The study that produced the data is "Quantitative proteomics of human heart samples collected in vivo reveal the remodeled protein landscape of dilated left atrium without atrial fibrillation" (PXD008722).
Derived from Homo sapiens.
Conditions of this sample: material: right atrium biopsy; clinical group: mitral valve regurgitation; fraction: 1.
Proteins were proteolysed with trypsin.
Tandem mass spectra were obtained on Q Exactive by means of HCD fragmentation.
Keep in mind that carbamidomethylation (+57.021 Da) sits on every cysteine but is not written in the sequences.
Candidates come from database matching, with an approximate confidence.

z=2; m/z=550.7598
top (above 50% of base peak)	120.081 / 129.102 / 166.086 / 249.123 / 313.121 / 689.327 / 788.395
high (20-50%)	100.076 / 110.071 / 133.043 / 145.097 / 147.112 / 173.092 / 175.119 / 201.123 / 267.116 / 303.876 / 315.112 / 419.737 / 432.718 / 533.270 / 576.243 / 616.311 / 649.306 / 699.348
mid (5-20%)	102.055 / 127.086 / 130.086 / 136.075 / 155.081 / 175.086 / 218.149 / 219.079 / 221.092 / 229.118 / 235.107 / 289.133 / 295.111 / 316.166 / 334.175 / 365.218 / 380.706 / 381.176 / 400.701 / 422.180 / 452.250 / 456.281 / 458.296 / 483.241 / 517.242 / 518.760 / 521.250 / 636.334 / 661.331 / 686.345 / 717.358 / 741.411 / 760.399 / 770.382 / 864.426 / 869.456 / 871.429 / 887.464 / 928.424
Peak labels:
y1 +F: 166.086
y2 +M(ox): 313.121
y7: 928.424
b2 +AT: 173.092
b5 +CKD: 576.243
b6 +L: 689.327
b7 +V: 788.395
y2-CH4SO: 249.123
y2-H2O: 295.111
y7-CH4SO: 864.426
b2-H2O: 155.081
b3-H2O: 315.112
b7-H2O: 770.382
b8-CH4SO: 871.429
a2: 145.097
a6: 661.331
a7: 760.399
precursor-CH4SO^2+: 518.760
int. KDLV: 456.281
int. CKDL: 517.242
imm. F: 120.081
imm. C(cam): 133.043
First choice: ATCKDLVM(ox)F [0.99]
PTMs: oxidation on M8 | Elemental formula: C47H77N11O15S2 | Calculated mass: 1099.5042 Da | Explained intensity: 50% | Backbone bonds with an ion: 5 of 8 | From protein: Adenylate kinase 2, mitochondrial (AK2, P54819) | Position in protein: 230-238 | Species: Homo sapiens | Precursor neutral mass: 1099.505 Da | Specificity: one end was not made by the enzyme | Order not shown by the fragments: A1-T2, C3-D5